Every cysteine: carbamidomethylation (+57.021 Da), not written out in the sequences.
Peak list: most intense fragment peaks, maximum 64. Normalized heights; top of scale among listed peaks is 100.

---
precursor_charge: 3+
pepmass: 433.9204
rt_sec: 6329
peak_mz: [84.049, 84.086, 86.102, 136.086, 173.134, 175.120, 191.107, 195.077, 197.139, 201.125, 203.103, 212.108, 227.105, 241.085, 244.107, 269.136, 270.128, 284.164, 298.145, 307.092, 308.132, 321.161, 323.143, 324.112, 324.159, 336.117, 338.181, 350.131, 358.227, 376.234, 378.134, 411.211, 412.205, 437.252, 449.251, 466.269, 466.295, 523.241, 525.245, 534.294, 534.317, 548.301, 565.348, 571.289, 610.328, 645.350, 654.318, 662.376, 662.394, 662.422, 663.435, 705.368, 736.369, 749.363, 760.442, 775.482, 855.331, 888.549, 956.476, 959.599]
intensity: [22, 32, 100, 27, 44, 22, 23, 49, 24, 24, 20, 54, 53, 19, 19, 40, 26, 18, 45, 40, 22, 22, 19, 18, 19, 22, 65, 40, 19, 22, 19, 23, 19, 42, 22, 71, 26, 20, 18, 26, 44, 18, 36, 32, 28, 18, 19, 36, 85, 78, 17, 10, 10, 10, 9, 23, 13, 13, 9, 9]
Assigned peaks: 466.27 (y3 +YRK); 565.35 (y4 +V); 662.39 (y5 +P); 775.48 (y6 +L); 888.55 (y7 +I); 959.60 (y8 +A); 449.25 (y3-NH3); 195.08 (b2-NH3); 324.11 (b3-NH3)
Best candidate: NPEAILPVYRK - 99%
PTMs: none | Elemental formula: C60H98N16O16 | Precursor error: +3.6 ppm | Explained intensity: 18% | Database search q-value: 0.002 | Organism: Helicobacter pylori | Measured neutral mass: 1298.739 Da | Residues whose order the peaks leave open: N1-E3, Y9-K11

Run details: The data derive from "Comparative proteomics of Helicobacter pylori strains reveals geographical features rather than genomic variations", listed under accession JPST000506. Sample details: organism: Helicobacter pylori. The proteins underwent trypsin digestion.